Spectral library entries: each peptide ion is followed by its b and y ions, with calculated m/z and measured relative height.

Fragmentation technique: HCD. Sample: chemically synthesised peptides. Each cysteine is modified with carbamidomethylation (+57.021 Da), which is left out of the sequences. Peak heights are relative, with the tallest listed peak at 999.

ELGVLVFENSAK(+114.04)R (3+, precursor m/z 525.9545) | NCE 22
175.12	30	y(1)
243.13	70	b(2)
288.17	10	y(4)++
300.16	20	b(3)
345.19	20	y(5)++
399.22	30	b(4)
409.71	40	y(6)++
417.26	30	y(2)
483.24	440	y(7)++
488.29	50	y(3)
512.31	20	b(5)
532.78	430	y(8)++
575.33	60	y(4)
589.32	999	y(9)++
611.38	30	b(6)
638.85	50	y(10)++
667.36	370	y(11)++
689.37	130	y(5)
723.91	20	y(12)++
758.44	20	b(7)
818.41	90	y(6)
965.48	130	y(7)
1064.55	20	y(8)

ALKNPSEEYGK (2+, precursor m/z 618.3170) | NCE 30
147.11	40	y(1)
185.13	70	b(2)
204.13	100	y(2)
313.22	70	b(3)
367.20	120	y(3)
405.19	10	y(7)++
427.27	320	b(4)
462.21	10	y(8)++
496.24	70	y(4)
526.26	509	y(9)++
582.80	70	y(10)++
625.28	30	y(5)
712.31	50	y(6)
740.39	10	b(7)
809.37	999	y(7)
869.44	30	b(8)
923.41	669	y(8)
1032.50	20	b(9)
1051.51	200	y(9)
1089.52	10	b(10)

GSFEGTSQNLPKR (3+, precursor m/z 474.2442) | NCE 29
145.06	90	b(2)
175.12	150	y(1)
292.13	40	b(3)
303.21	20	y(2)
378.23	20	y(6)++
400.27	569	y(3)
421.75	270	y(7)++
472.27	150	y(8)++
500.78	999	y(9)++
513.35	120	y(4)
565.30	480	y(10)++
627.39	220	y(5)
638.84	160	y(11)++
755.45	110	y(6)
842.48	120	y(7)
943.53	10	y(8)
1000.55	40	y(9)

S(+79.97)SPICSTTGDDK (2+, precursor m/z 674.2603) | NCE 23
147.11	10	y(1)
255.04	10	b(2)
262.14	50	y(2)
352.09	10	b(3)
377.17	20	y(3)
434.19	30	y(4)
465.17	30	b(4)
535.24	40	y(5)
547.25	999	y(10)++
590.76	50	y(11)++
636.28	50	y(6)
723.32	150	y(7)
883.35	270	y(8)
996.43	270	y(9)
1093.48	100	y(10)

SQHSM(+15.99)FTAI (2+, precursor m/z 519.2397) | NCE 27
132.10	999	y(1)
203.14	919	y(2)
216.10	70	b(2)
294.12	30	b(5)++
304.19	80	y(3)
353.16	120	b(3)
367.65	50	b(6)++
418.17	410	b(7)++
440.19	160	b(4)
451.26	10	y(4)
453.69	420	b(8)++
587.22	330	b(5)
734.29	390	b(6)
822.38	30	y(7)
835.34	579	b(7)
906.38	789	b(8)

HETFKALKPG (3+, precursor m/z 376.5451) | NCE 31
173.09	999	y(2)
267.11	916	b(2)
301.19	333	y(3)
307.21	83	y(6)++
357.68	166	b(6)++
368.16	583	b(3)
414.27	166	y(4)
478.27	83	b(8)++
485.31	333	y(5)
515.22	250	b(4)